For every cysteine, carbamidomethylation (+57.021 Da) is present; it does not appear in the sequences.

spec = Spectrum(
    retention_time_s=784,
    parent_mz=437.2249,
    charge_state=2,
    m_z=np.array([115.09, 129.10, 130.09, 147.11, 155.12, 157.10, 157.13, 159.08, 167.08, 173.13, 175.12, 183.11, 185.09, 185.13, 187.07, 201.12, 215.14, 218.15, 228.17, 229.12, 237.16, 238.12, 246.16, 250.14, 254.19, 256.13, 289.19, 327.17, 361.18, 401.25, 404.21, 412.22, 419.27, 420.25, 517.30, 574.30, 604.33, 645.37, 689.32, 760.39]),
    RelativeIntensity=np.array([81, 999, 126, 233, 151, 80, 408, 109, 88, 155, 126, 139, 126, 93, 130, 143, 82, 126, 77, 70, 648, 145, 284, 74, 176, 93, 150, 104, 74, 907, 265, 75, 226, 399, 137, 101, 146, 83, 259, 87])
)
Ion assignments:
175.12  y(1)+ +R
246.16  y(2)+ +A
361.18  y(3)+ +D
574.30  y(5)+ +NV
689.32  y(6)+ +D
185.13  b(2)+ +AL
157.13  a(2)+
Rank 1: ALDNVDAR
P(correct): 0.80
Observed mass: 872.435 Da

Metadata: Organism of origin: Homo sapiens. Sample details: strain: SH-SY5Y; material: cells; genotype: TurboID-TDP43 wild type; extract: streptavidin pull-down. The proteins had been digested by trypsin. MS/MS on Q Exactive, fragmentation by HCD.